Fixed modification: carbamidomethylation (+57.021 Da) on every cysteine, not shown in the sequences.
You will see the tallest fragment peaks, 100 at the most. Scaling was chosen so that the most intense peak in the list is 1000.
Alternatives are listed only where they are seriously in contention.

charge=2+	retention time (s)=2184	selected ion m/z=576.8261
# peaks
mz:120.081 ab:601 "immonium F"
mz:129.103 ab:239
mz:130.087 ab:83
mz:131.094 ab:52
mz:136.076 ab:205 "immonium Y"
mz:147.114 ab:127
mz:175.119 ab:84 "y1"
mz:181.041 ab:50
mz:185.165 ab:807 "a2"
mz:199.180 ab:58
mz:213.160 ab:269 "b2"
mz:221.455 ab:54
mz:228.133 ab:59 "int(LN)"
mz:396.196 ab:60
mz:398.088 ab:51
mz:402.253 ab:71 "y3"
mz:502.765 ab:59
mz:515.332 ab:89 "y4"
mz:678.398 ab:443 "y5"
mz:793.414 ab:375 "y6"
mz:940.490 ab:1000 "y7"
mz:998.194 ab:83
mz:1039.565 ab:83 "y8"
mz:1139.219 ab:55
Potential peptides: {"IVFDYLNIR": "near certain"}
PTMs: none; Formula: C55H85N13O14; Calculated mass: 1151.6339 Da; Mass error: +3.3 ppm; Cleavages seen: 7 of 8; Residues whose order the peaks leave open: N7-I8

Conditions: The sample: organism: Plasmodium falciparum; strain: NF54; extract: streptavidin pull-down of biotinylated proteins; method: nanoLC-MS/MS Orbitrap Exploris 480 DDA positive mode. enzyme=trypsin. Fragmentation mode: HCD.